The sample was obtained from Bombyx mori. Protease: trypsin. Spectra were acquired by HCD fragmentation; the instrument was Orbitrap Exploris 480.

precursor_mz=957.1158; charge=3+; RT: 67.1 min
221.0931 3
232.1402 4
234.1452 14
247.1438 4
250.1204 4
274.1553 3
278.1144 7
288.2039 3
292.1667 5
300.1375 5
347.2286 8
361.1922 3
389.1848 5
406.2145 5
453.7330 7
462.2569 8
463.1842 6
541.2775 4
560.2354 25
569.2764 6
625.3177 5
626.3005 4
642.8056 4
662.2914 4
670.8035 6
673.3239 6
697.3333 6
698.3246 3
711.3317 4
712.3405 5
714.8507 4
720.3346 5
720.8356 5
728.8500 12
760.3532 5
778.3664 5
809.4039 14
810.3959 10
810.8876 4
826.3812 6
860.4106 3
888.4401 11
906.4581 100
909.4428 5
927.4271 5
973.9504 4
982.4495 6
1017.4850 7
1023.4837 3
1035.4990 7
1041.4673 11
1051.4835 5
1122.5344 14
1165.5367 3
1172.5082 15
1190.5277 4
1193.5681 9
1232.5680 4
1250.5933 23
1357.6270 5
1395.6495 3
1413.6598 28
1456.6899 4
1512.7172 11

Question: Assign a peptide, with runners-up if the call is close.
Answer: KYNYGAETNMK(cam)VYGASEPPSYDLSK
Chance of being right: 90%

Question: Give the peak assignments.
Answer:
906.4581: y8
1413.6598: y13
560.2354: int(PPSYD)
1250.5933: y12
1172.5082: b10
1122.5344: y10
234.1452: y2
809.4039: y7
728.8500: b12++
888.4401: y8-H2O
1512.7172: y14
1041.4673: b9
1193.5681: y11
347.2286: y3
462.2569: y4
1017.4850: y9-H2O
278.1144: int(YN)
453.7330: y8++
1035.4990: y9
697.3333: b6
670.8035: b11-NH3++
673.3239: int(PPSYDL)
569.2764: b4
982.4495: b17++
463.1842: int(PSYD)
826.3812: b7
720.8356: b12-NH3++ isotope
625.3177: y5
406.2145: b3
927.4271: b8
292.1667: b2
1357.6270: b11
389.1848: b3-NH3
720.3346: b12-NH3++
1456.6899: b12
541.2775: a4
1232.5680: y22++
626.3005: b5
250.1204: int(YN-CO)
221.0931: int(YG)
1395.6495: y13-H2O
698.3246: y13-H2O++
274.1553: b2-H2O

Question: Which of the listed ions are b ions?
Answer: b2, b3, b4, b5, b6, b7, b8, b9, b10, b11, b12 and b17.